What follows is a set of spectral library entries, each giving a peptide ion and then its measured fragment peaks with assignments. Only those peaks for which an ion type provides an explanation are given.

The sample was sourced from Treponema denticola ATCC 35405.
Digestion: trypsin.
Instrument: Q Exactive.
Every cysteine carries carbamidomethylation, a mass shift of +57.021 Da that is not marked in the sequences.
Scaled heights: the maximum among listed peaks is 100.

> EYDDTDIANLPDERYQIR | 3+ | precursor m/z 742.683
136.076 Th, 94 (imm(Y))
175.119 Th, 57 (y1)
186.087 Th, 27 (internal-AN)
199.071 Th, 11 (internal-DT-H2O)
201.123 Th, 17 (internal-DI-CO)
217.082 Th, 19 (internal-DT)
229.118 Th, 12 (internal-DI)
231.061 Th, 21 (internal-DD)
265.118 Th, 93 (a2)
275.102 Th, 44 (b2-H2O)
299.171 Th, 19 (internal-IAN)
314.098 Th, 29 (internal-DDT-H2O)
332.108 Th, 22 (internal-DDT)
368.217 Th, 16 (y5²⁺)
390.129 Th, 22 (b3-H2O)
432.738 Th, 100 (y6²⁺)
447.136 Th, 15 (internal-DDTD)
530.265 Th, 15 (y8-NH3²⁺)
538.778 Th, 29 (y8²⁺)
579.325 Th, 13 (y4)
595.320 Th, 20 (y9²⁺)
606.204 Th, 13 (b5-H2O)
652.341 Th, 28 (y10²⁺)
687.859 Th, 82 (y11²⁺)
744.402 Th, 76 (y12²⁺)
801.915 Th, 34 (y13²⁺)
847.443 Th, 14 (y6-NH3)
852.438 Th, 32 (y14²⁺)
864.468 Th, 15 (y6)
909.952 Th, 15 (y15²⁺)
910.453 Th, 20 (y15²⁺ 13C)
967.465 Th, 20 (y16²⁺)
1059.521 Th, 48 (y8-NH3)
Confidence: 99%

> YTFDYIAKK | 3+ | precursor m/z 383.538
120.081 Th, 54 (imm(F))
129.102 Th, 55 (y1-H2O)
130.086 Th, 12 (y1-NH3)
136.076 Th, 100 (imm(Y))
147.113 Th, 18 (y1)
200.139 Th, 15 (internal-AK)
221.128 Th, 28 (internal-TF-CO)
231.113 Th, 3 (internal-TF-H2O)
235.107 Th, 4 (internal-FD-CO)
237.123 Th, 9 (a2)
249.123 Th, 3 (internal-TF)
251.102 Th, 7 (internal-DY-CO)
263.102 Th, 5 (internal-FD)
265.118 Th, 4 (b2)
275.208 Th, 8 (y2)
279.097 Th, 9 (internal-DY)
346.245 Th, 13 (y3)
364.149 Th, 4 (internal-TFD)
392.181 Th, 5 (internal-DYI)
459.330 Th, 5 (y4)
622.393 Th, 5 (y5)
737.419 Th, 6 (y6)
Confidence: 99%

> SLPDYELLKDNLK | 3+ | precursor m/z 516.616
129.102 Th, 43 (y1-H2O)
130.086 Th, 19 (y1-NH3)
136.076 Th, 22 (imm(Y))
147.113 Th, 31 (y1)
173.129 Th, 100 (a2)
201.123 Th, 13 (b2)
374.239 Th, 8 (y3)
376.150 Th, 10 (internal-PDY)
408.139 Th, 8 (internal-DYE)
489.267 Th, 13 (y4)
505.192 Th, 15 (internal-PDYE)
617.362 Th, 15 (y5)
730.446 Th, 10 (y6)
843.534 Th, 8 (y7)
Confidence: 99%